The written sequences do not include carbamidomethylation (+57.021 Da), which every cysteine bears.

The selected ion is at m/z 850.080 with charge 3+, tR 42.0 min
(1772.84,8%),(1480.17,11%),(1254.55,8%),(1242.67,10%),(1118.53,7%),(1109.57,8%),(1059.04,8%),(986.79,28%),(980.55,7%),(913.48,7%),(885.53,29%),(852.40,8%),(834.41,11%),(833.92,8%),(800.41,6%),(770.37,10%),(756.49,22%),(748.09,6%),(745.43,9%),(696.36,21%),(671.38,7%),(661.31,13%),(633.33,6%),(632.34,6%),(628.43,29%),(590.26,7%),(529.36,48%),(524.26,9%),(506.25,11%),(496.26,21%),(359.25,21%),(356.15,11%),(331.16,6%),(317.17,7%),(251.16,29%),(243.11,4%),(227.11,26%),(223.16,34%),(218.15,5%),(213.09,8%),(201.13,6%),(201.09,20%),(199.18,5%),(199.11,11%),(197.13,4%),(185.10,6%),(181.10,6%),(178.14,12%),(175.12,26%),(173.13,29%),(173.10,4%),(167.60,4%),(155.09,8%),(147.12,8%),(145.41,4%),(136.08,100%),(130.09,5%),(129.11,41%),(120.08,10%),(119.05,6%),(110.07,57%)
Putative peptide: [Acetyl]-GFHHIDSAHVYNNEEQVGLAIR
Estimated confidence: uncertain, 60%
Next best: HLHLNQCGKSFEKSTVEEYNK - outside chance, 5%; another sequence or form - outside chance, 35%
More than one peptide fits the precursor and some of the fragments.
Observed mass: 2547.218 Da
Interpreted peaks (best match): y8 = 885.53, H immonium = 110.07

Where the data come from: Sampled organism(s): Homo sapiens. Note that fragmentation was by HCD.